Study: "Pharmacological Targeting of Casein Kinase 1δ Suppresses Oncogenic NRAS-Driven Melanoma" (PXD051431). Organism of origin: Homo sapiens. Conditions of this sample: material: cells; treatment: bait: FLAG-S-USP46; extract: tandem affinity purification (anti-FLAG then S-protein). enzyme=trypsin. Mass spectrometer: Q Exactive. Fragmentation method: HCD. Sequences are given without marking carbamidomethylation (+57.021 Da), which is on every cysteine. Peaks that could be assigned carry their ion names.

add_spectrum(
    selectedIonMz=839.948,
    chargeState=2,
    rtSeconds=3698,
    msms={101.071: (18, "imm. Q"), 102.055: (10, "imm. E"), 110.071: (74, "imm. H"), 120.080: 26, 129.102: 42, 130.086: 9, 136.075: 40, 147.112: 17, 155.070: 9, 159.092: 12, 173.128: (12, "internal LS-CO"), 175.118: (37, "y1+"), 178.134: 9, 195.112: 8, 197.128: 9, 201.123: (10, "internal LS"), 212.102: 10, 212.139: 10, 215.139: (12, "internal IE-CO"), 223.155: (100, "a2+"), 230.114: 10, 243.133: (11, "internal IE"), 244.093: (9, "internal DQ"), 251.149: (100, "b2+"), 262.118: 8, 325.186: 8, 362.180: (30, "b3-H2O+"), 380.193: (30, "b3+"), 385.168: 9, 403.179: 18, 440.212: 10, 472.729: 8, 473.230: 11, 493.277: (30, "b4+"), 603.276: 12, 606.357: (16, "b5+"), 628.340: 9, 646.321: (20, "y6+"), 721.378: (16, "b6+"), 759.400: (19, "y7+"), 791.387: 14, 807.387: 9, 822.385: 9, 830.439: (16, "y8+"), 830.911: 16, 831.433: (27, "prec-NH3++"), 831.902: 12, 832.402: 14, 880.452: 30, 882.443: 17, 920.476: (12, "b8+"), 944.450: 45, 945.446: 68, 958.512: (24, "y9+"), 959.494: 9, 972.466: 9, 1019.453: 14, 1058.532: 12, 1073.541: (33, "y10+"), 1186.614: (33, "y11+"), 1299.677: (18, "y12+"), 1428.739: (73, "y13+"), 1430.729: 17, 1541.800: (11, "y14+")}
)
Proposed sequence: HIEILDQALSNAQAR
Match confidence: confident, 99%
Modifications: none
Calculated monoisotopic mass: 1677.8798 Da
Matched intensity: 57%
Protein's organism: Homo sapiens
Order not fixed by the main ion series: S10-A14